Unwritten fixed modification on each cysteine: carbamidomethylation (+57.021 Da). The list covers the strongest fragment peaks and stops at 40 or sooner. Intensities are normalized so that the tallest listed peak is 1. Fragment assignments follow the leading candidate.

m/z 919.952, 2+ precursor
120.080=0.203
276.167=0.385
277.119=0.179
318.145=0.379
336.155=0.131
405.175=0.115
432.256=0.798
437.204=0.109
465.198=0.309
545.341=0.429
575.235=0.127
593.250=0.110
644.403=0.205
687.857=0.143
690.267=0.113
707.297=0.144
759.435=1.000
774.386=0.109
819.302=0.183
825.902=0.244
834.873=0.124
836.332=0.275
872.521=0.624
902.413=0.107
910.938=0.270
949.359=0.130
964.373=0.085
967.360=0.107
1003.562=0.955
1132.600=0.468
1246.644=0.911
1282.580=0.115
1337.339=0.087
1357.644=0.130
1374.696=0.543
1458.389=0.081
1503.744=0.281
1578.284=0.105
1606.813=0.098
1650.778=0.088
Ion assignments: 276.167: y2 +TR; 432.256: y4 +GV; 545.341: y5 +I; 644.403: y6 +V; 759.435: y7 +D; 872.521: y8 +I; 1003.562: y9 +M; 1132.600: y10 +E; 1246.644: y11 +N; 1374.696: y12 +Q; 687.857: y12^2; 1503.744: y13 +E; 825.902: y14^2 +F; 336.155: b3 +STF; 465.198: b4 +E; 593.250: b5 +Q; 707.297: b6 +N; 836.332: b7 +E; 318.145: b3-H2O; 690.267: b6-NH3; 949.359: b8-H2O; 437.204: a4; 910.938: precursor-H2O^2; 277.119: int(FE); 405.175: int(FEQ); 120.080: imm. F
First choice: STFEQNEMIDVIGVTR (firm, 99%)
Molecular formula: C78H127N21O28S | Theoretical neutral mass: 1837.8880 Da | Backbone bonds with an ion: 12 of 15 | Neutral mass: 1837.889 Da | Residues the ladder does not order: S1-T2, G13-V14, T15-R16

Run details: Taxon: Schizosaccharomyces pombe. Sample conditions: strain: h- cwf28-TAP::KanMX4; genotype: Cwf28 C-terminally TAP-tagged; material: tandem affinity purification eluate from cells; treatment: bait: Cwf28-TAP; medium: YE + 5S, 32 °C; extract: tandem affinity purification, tryptic digest. Protein digestion was performed with trypsin. Data were collected with HCD fragmentation on LTQ Orbitrap Elite.